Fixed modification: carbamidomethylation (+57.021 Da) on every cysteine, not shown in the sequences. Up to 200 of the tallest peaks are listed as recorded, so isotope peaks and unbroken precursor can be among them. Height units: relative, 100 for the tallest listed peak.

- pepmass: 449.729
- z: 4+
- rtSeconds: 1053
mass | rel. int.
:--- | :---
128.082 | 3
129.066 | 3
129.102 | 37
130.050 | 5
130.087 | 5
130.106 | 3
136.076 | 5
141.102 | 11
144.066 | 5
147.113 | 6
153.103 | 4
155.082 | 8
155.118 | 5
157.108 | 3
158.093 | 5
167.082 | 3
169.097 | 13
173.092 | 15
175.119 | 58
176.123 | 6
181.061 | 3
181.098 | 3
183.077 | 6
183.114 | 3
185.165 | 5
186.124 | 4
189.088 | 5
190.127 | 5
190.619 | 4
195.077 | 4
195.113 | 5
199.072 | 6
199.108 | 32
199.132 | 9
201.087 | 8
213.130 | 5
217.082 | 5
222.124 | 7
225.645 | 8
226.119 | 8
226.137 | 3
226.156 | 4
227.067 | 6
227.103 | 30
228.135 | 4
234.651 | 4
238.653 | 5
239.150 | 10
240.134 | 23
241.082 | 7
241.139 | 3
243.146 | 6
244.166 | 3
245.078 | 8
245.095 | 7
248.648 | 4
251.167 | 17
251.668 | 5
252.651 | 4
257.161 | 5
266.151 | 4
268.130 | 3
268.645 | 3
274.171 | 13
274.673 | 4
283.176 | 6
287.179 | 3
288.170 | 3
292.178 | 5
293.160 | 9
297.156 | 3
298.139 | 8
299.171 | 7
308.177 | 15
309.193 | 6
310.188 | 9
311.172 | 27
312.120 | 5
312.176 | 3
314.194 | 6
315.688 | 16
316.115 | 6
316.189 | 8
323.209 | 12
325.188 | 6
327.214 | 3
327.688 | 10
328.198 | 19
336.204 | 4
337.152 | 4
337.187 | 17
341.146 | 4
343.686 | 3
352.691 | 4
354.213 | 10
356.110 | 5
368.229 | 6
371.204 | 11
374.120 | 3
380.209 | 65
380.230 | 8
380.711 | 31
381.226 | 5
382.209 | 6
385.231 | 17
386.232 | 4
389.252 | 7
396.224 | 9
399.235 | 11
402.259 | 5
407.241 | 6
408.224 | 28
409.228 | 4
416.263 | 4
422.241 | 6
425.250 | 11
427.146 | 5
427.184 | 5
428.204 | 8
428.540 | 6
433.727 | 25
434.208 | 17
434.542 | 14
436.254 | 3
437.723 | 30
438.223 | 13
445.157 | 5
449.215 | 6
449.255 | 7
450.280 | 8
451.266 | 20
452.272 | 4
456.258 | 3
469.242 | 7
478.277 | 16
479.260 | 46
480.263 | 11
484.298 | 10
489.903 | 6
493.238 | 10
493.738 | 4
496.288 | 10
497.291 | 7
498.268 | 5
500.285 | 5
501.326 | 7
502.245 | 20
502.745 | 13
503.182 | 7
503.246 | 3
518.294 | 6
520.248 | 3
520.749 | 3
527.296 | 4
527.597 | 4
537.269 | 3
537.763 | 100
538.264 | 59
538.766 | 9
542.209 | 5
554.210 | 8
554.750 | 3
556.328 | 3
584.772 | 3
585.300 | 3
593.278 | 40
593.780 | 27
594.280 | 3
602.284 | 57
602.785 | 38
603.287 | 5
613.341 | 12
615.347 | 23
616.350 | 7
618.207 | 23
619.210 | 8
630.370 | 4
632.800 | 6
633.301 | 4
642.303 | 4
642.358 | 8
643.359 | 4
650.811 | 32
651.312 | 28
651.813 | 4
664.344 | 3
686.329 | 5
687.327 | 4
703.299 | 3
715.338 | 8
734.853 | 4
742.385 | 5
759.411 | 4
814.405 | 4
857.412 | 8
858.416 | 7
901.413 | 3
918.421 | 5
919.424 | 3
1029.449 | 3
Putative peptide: QKAPAPEAEDEEVARR
Conf.: 99%
Elemental formula: C74H122N24O28; Calculated monoisotopic mass: 1794.8860 Da; Explained intensity: 65%; Cleavages seen: 13 of 15; Protein match: Retinol dehydrogenase 13 (RDH13, Q8NBN7); Protein positions: 293-308; Taxon: Homo sapiens; Neutral mass: 1794.887 Da; Stretches of unproven order: Q1-K2, A14-R15
Annotated peaks: y(9)++ = 537.763, y(6)++ = 380.209, y(9)++ isotope = 538.264, y(1) = 175.119, y(10)++ = 602.284, b(5)-NH3 = 479.260, y(10)-H2O++ = 593.278, y(10)++ isotope = 602.785, int. PE-CO = 199.108, y(11)++ = 650.811, y(6)++ isotope = 380.711, y(7)++ = 437.723, int. PE = 227.103, b(4)-NH3 = 408.224, y(11)++ isotope = 651.312, y(10)-H2O++ isotope = 593.780, b(3)-NH3 = 311.172, b(2)-NH3 = 240.134, y(8)++ = 502.245, b(3) = 328.198, y(3)-NH3 = 385.231, int. APAP = 337.187, y(11)+++ = 434.208, y(4)++ = 251.167, y(5)++ = 315.688, b(5)-H2O = 478.277, int. EA-CO = 173.092, y(11)+++ isotope = 434.542, y(8)++ isotope = 502.745, int. AP = 169.097, y(7)++ isotope = 438.223, y(5)-NH3 = 613.341, b(5)-NH3 isotope = 480.263, y(6)-H2O++ = 371.204, int. AP-CO = 141.102, b(4) = 425.250, y(4)-NH3 = 484.298, b(2)-H2O = 239.150, b(5) = 496.288, y(8)-H2O++ = 493.238, y(9)++ 2nd isotope = 538.766, b(3)-H2O = 310.188, int. EA = 201.087, int. ED = 245.078, y(7)-NH3 = 857.412, y(5)++ isotope = 316.189, int. APE = 298.139, y(7)-NH3 isotope = 858.416, y(4) = 501.326, int. KAPA = 368.229, b(4)-H2O = 407.241, int. EA-H2O = 183.077, y(2)-NH3 = 314.194, int. AED = 316.115, int. ED-H2O = 227.067, y(1) isotope = 176.123, y(6)-NH3 = 742.385, int. PEAE = 427.184, int. PEAED = 542.209, b(2) = 257.161, int. ED-CO = 217.082, y(10)++ 2nd isotope = 603.287, y(3) = 402.259, y(4)++ isotope = 251.668, int. EAED = 445.157, int. EDE-H2O = 356.110, y(1)-NH3 = 158.093, b(4)++ = 213.130, y(12)++ = 686.329, b(4)-NH3 isotope = 409.228, y(11)++ 2nd isotope = 651.813, y(11)-NH3++ = 642.303, y(5) = 630.370, y(8)-H2O++ isotope = 493.738, b(7)-H2O++ = 352.691, y(3)-NH3 isotope = 386.232, y(13)++ = 734.853, int. PAP = 266.151, b(5)++ = 248.648, y(6) = 759.411, b(2)-NH3 isotope = 241.139, b(6)-H2O++ = 288.170, int. EVAR = 456.258, y(10)-H2O++ 2nd isotope = 594.280, b(3)-NH3 isotope = 312.176, y(8)++ 2nd isotope = 503.246, int. VAR = 327.214, int. EDE = 374.120, y(1)-H2O = 157.108

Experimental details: Sample species: Homo sapiens. Conditions of this sample: clinical group: histologically normal; time: fetal; material: testis; extract: basic reversed-phase peptide fractionation; method: basic reversed-phase fractionation, LTQ Orbitrap Elite; fraction: 13. Protein digestion was performed with trypsin. Fragmentation | HCD.